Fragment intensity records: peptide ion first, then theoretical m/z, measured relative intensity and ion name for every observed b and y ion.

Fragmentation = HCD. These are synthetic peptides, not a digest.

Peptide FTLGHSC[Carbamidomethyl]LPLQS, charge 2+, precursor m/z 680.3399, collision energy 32
m/z=234.11 relInt=356 ion=y(2)
m/z=444.25 relInt=279 ion=y(4)
m/z=507.25 relInt=155 ion=b(9)^2
m/z=556.28 relInt=123 ion=y(10)^2
m/z=556.29 relInt=123 ion=b(5)
m/z=643.32 relInt=121 ion=b(6)
m/z=803.35 relInt=316 ion=b(7)
m/z=916.43 relInt=999 ion=b(8)
m/z=1013.49 relInt=85 ion=b(9)
m/z=1126.57 relInt=315 ion=b(10)

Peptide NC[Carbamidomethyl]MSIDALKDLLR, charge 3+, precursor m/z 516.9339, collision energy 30
m/z=175.12 relInt=100 ion=y(1)
m/z=275.08 relInt=250 ion=b(2)
m/z=288.20 relInt=43 ion=y(2)
m/z=322.71 relInt=32 ion=y(5)^2
m/z=401.29 relInt=108 ion=y(3)
m/z=406.12 relInt=34 ion=b(3)
m/z=414.77 relInt=154 ion=y(7)^2
m/z=472.28 relInt=267 ion=y(8)^2
m/z=516.31 relInt=506 ion=y(4)
m/z=528.82 relInt=228 ion=y(9)^2
m/z=572.34 relInt=999 ion=y(10)^2
m/z=637.86 relInt=712 ion=y(11)^2
m/z=644.41 relInt=157 ion=y(5)
m/z=717.88 relInt=138 ion=y(12)^2
m/z=757.49 relInt=98 ion=y(6)
m/z=828.53 relInt=63 ion=y(7)
m/z=943.56 relInt=172 ion=y(8)
m/z=1143.67 relInt=61 ion=y(10)

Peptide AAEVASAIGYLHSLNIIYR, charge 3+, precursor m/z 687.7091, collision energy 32
m/z=143.08 relInt=807 ion=b(2)
m/z=175.12 relInt=142 ion=y(1)
m/z=272.12 relInt=999 ion=b(3)
m/z=338.18 relInt=124 ion=y(2)
m/z=371.19 relInt=251 ion=b(4)
m/z=442.23 relInt=73 ion=b(5)
m/z=451.27 relInt=126 ion=y(3)
m/z=508.29 relInt=300 ion=y(8)^2
m/z=529.26 relInt=49 ion=b(6)
m/z=564.35 relInt=57 ion=y(4)
m/z=564.83 relInt=103 ion=y(9)^2
m/z=646.36 relInt=135 ion=y(10)^2
m/z=674.87 relInt=623 ion=y(11)^2
m/z=678.39 relInt=124 ion=y(5)
m/z=731.41 relInt=430 ion=y(12)^2
m/z=766.93 relInt=349 ion=y(13)^2
m/z=791.48 relInt=144 ion=y(6)
m/z=810.45 relInt=710 ion=y(14)^2
m/z=845.97 relInt=986 ion=y(15)^2
m/z=878.51 relInt=639 ion=y(7)
m/z=895.50 relInt=423 ion=y(16)^2
m/z=960.02 relInt=89 ion=y(17)^2
m/z=995.54 relInt=40 ion=y(18)^2
m/z=1015.57 relInt=790 ion=y(8)
m/z=1128.65 relInt=257 ion=y(9)
m/z=1291.72 relInt=84 ion=y(10)
m/z=1348.74 relInt=299 ion=y(11)
m/z=1461.82 relInt=37 ion=y(12)

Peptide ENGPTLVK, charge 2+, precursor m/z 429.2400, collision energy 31
m/z=147.11 relInt=999 ion=y(1)
m/z=244.09 relInt=21 ion=b(2)
m/z=246.18 relInt=619 ion=y(2)
m/z=279.19 relInt=222 ion=y(5)^2
m/z=307.70 relInt=52 ion=y(6)^2
m/z=359.27 relInt=308 ion=y(3)
m/z=460.31 relInt=289 ion=y(4)
m/z=557.37 relInt=308 ion=y(5)
m/z=614.39 relInt=659 ion=y(6)
m/z=728.43 relInt=135 ion=y(7)

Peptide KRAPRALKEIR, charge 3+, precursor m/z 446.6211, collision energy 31
m/z=175.12 relInt=264 ion=y(1)
m/z=285.20 relInt=32 ion=b(2)
m/z=288.20 relInt=833 ion=y(2)
m/z=305.20 relInt=123 ion=b(5)^2
m/z=340.72 relInt=23 ion=b(6)^2
m/z=397.26 relInt=24 ion=b(7)^2
m/z=417.25 relInt=32 ion=y(3)
m/z=461.31 relInt=140 ion=b(8)^2
m/z=491.81 relInt=35 ion=y(8)^2
m/z=525.83 relInt=999 ion=b(9)^2
m/z=527.33 relInt=199 ion=y(9)^2
m/z=545.34 relInt=60 ion=y(4)
m/z=582.37 relInt=101 ion=b(10)^2
m/z=658.42 relInt=34 ion=y(5)
m/z=729.46 relInt=86 ion=y(6)

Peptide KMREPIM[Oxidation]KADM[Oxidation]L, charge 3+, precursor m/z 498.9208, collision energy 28
m/z=132.10 relInt=361 ion=y(1)
m/z=273.15 relInt=63 ion=b(4)^2
m/z=279.14 relInt=233 ion=y(2)
m/z=321.67 relInt=63 ion=b(5)^2
m/z=378.22 relInt=307 ion=b(6)^2
m/z=394.16 relInt=29 ion=y(3)
m/z=451.73 relInt=87 ion=b(7)^2
m/z=475.74 relInt=82 ion=y(8)^2
m/z=545.29 relInt=91 ion=b(4)
m/z=551.30 relInt=80 ion=b(9)^2
m/z=593.30 relInt=72 ion=y(5)
m/z=608.81 relInt=517 ion=b(10)^2
m/z=618.31 relInt=204 ion=y(10)^2
m/z=682.33 relInt=455 ion=b(11)^2
m/z=683.83 relInt=999 ion=y(11)^2
m/z=740.33 relInt=203 ion=y(6)

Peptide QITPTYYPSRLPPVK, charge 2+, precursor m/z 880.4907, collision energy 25
m/z=147.11 relInt=81 ion=y(1)
m/z=242.15 relInt=374 ion=b(2)
m/z=343.20 relInt=403 ion=b(3)
m/z=343.23 relInt=107 ion=y(3)
m/z=440.29 relInt=510 ion=y(4)
m/z=704.36 relInt=102 ion=b(6)
m/z=709.40 relInt=995 ion=y(12)^2
m/z=759.92 relInt=731 ion=y(13)^2
m/z=807.44 relInt=135 ion=b(14)^2
m/z=867.42 relInt=107 ion=b(7)
m/z=893.56 relInt=520 ion=y(8)
m/z=1056.62 relInt=373 ion=y(9)
m/z=1219.68 relInt=231 ion=y(10)
m/z=1320.69 relInt=243 ion=b(11)
m/z=1417.78 relInt=999 ion=y(12)
m/z=1518.83 relInt=367 ion=y(13)

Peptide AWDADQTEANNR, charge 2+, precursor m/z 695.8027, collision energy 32
m/z=175.12 relInt=65 ion=y(1)
m/z=258.12 relInt=457 ion=b(2)
m/z=289.16 relInt=45 ion=y(2)
m/z=373.15 relInt=396 ion=b(3)
m/z=403.20 relInt=124 ion=y(3)
m/z=444.19 relInt=72 ion=b(4)
m/z=474.24 relInt=254 ion=y(4)
m/z=559.21 relInt=51 ion=b(5)
m/z=603.28 relInt=231 ion=y(5)
m/z=660.28 relInt=38 ion=y(11)^2
m/z=704.33 relInt=420 ion=y(6)
m/z=832.39 relInt=379 ion=y(7)
m/z=947.42 relInt=449 ion=y(8)
m/z=1018.45 relInt=448 ion=y(9)
m/z=1133.48 relInt=999 ion=y(10)

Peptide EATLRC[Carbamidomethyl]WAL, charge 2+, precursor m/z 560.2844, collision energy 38
m/z=132.10 relInt=999 ion=y(1)
m/z=201.09 relInt=322 ion=b(2)
m/z=203.14 relInt=409 ion=y(2)
m/z=302.13 relInt=83 ion=b(3)
m/z=415.22 relInt=30 ion=b(4)
m/z=571.32 relInt=310 ion=b(5)
m/z=705.35 relInt=436 ion=y(5)
m/z=731.35 relInt=389 ion=b(6)
m/z=818.43 relInt=348 ion=y(6)
m/z=917.43 relInt=272 ion=b(7)
m/z=919.48 relInt=819 ion=y(7)
m/z=988.47 relInt=195 ion=b(8)
m/z=990.52 relInt=167 ion=y(8)

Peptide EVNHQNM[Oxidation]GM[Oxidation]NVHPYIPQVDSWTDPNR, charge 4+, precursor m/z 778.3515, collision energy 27
m/z=386.21 relInt=404 ion=y(3)
m/z=394.69 relInt=19 ion=y(6)^2
m/z=501.24 relInt=158 ion=y(4)
m/z=602.29 relInt=402 ion=y(5)
m/z=657.81 relInt=67 ion=y(11)^2
m/z=712.30 relInt=80 ion=b(12)^2
m/z=714.35 relInt=22 ion=y(12)^2
m/z=788.37 relInt=165 ion=y(6)
m/z=842.35 relInt=102 ion=b(14)^2
m/z=875.40 relInt=203 ion=y(7)
m/z=898.90 relInt=999 ion=b(15)^2
m/z=947.42 relInt=31 ion=b(16)^2
m/z=990.43 relInt=265 ion=y(8)
m/z=1011.45 relInt=549 ion=b(17)^2
m/z=1060.99 relInt=113 ion=b(18)^2
m/z=1089.50 relInt=97 ion=y(9)
m/z=1118.50 relInt=77 ion=b(19)^2
m/z=1162.02 relInt=107 ion=b(20)^2

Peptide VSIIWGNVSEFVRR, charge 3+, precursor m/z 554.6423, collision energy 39
m/z=175.12 relInt=438 ion=y(1)
m/z=187.11 relInt=160 ion=b(2)
m/z=289.18 relInt=42 ion=y(4)^2
m/z=532.29 relInt=400 ion=y(9)^2
m/z=577.36 relInt=45 ion=y(4)
m/z=625.33 relInt=999 ion=y(10)^2
m/z=681.87 relInt=536 ion=y(11)^2
m/z=738.41 relInt=207 ion=y(12)^2
m/z=781.93 relInt=276 ion=y(13)^2
m/z=793.43 relInt=110 ion=y(6)